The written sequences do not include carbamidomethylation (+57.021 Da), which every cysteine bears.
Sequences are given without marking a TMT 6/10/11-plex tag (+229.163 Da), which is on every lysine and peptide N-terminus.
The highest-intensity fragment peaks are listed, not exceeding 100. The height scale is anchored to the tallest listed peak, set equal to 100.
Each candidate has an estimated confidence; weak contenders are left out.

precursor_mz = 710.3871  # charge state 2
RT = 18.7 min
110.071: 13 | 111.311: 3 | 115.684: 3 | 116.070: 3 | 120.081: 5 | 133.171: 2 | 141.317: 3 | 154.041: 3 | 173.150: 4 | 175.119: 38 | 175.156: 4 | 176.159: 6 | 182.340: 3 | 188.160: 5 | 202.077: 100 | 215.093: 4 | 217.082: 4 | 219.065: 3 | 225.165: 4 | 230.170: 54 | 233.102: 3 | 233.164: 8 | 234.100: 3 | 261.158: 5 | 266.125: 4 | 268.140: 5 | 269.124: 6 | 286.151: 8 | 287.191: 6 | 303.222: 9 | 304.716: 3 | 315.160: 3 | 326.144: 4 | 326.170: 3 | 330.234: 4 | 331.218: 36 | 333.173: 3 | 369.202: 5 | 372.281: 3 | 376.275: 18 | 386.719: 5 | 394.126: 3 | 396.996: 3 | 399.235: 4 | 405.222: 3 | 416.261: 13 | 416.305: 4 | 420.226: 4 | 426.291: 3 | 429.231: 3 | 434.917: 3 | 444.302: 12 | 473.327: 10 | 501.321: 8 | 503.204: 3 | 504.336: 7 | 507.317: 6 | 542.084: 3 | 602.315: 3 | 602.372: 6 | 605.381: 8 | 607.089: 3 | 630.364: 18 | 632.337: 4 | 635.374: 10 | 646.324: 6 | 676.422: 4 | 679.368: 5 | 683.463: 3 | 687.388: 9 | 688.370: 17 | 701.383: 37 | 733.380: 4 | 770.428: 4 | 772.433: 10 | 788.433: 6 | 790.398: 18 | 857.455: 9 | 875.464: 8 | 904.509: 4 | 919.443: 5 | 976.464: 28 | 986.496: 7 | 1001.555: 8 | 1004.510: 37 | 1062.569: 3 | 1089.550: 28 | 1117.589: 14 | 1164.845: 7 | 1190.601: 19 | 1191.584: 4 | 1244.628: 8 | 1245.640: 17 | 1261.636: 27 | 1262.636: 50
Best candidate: TIGEGTSEIQR (0.99)
Modified residues: only the fixed ones; Monoisotopic mass: 1418.7568 Da; Share of listed intensity explained: 48%; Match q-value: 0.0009; Measured neutral mass: 1418.760 Da; Termini: one end was not made by the enzyme; Residues whose order the peaks leave open: none
Fragment matches: 230.170 cleaved tag; 175.119 y1; 1004.510 b8; 701.383 precursor-H2O²⁺; 331.218 b1; 976.464 y9; 1089.550 y10; 790.398 y7; 630.364 b4; 1245.640 b10; 1117.589 b9; 416.261 y3; 444.302 b2; 473.327 a3; 857.455 b7-H2O; 687.388 b5; 303.222 a1; 501.321 b3; 286.151 y2-NH3; 875.464 b7; 986.496 b8-H2O; 788.433 b6; 602.372 a4; 919.443 y8; 217.082 int. SE; 632.337 y5; 416.305 a2; 733.380 y6; 399.235 y3-NH3; 770.428 b6-H2O; 426.291 b2-H2O

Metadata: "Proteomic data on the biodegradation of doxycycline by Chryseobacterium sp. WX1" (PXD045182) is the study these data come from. This sample is of Chryseobacterium sp. P567 origin. Sample conditions: strain: WX1; material: cells; time: 24 h; medium: doxycycline degradation medium. Proteolysis: trypsin. How were the spectra acquired? On Orbitrap Exploris 480, using HCD.